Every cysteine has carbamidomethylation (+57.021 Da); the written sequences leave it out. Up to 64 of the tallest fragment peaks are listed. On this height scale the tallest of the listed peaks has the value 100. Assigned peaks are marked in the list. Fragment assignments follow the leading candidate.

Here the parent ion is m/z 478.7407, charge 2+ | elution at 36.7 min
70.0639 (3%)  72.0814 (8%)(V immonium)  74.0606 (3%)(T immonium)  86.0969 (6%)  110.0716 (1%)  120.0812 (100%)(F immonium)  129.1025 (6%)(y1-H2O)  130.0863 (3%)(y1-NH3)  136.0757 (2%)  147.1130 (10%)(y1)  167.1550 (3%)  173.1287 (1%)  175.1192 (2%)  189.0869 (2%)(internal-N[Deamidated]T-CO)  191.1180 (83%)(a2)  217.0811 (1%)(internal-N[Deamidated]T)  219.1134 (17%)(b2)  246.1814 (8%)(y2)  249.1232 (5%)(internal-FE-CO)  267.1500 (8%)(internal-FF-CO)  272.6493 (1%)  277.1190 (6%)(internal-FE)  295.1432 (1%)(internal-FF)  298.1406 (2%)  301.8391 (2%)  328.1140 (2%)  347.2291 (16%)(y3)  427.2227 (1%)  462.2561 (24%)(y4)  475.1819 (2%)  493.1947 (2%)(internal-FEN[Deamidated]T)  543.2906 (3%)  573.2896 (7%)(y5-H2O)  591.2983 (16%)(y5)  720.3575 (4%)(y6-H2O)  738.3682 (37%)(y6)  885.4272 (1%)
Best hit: AFFEN[Deamidated]TVK
ID confidence: 99%
PTMs: deamidation on N5 | Chemical formula: C45H65N9O14 | Monoisotopic mass: 955.4651 Da | Bond coverage: 6 of 7 | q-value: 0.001 | Measured neutral mass: 955.467 Da | Residues whose order the peaks leave open: A1-F2

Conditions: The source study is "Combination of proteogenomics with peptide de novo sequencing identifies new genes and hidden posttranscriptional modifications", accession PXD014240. The material is from Sordaria macrospora. The sample: strain: R19027 (wild type); genotype: wild type; genome: PRJNA391581; material: mycelium; time: 7 days; medium: BMM liquid medium; method: trypsin digestion, pH 8. The sample was digested using trypsin.